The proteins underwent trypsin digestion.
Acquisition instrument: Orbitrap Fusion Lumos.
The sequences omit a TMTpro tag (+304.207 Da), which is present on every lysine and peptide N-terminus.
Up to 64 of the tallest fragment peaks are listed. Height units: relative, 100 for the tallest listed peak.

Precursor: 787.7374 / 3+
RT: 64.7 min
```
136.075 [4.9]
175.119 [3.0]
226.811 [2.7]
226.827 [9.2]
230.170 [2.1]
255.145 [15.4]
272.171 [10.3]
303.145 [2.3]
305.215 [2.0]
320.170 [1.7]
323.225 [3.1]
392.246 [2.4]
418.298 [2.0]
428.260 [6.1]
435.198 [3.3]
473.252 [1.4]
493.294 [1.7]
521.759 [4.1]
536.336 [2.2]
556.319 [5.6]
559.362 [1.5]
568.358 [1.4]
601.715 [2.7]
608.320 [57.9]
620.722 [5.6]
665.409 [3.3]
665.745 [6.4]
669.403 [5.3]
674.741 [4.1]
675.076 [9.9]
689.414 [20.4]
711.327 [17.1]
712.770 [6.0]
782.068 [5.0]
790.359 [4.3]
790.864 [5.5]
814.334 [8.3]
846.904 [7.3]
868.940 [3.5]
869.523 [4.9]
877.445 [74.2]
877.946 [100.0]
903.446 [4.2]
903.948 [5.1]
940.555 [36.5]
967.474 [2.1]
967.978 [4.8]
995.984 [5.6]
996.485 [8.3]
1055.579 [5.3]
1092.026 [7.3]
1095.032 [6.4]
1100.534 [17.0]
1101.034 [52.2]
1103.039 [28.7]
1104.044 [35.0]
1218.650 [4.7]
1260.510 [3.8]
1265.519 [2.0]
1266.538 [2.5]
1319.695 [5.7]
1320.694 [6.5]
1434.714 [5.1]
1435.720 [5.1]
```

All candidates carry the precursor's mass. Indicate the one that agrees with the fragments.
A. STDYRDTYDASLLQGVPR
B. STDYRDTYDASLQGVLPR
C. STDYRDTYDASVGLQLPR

A, peptide STDYRDTYDASLLQGVPR. Matched ions (b and y): 22 for A, 17 for B and 15 for C.

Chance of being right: 0.99
Peak assignments:
ion	m/z
Imm-Y	136.075
y1	175.119
y2-NH3	255.145
y2	272.171
intact tag	305.215
internal-YR	320.170
b1	392.246
y4	428.260
internal-DYR	435.198
b2	493.294
b6++	521.759
y5	556.319
b3	608.320
y6	669.403
b9++	711.327
precursor-NH3+++	782.068
b11++	790.359
b11++ 13C	790.864
b12++	846.904
y15-NH3++	868.940
y8	869.523
y15++	877.445
y15++ 13C	877.946
b13++	903.446
b13++ 13C	903.948
y9	940.555
b14++	967.474
b14++ 13C	967.978
b15++	995.984
b15++ 13C	996.485
y10	1055.579
y11	1218.650
y12	1319.695
y12 13C	1320.694
y13	1434.714
y13 13C	1435.720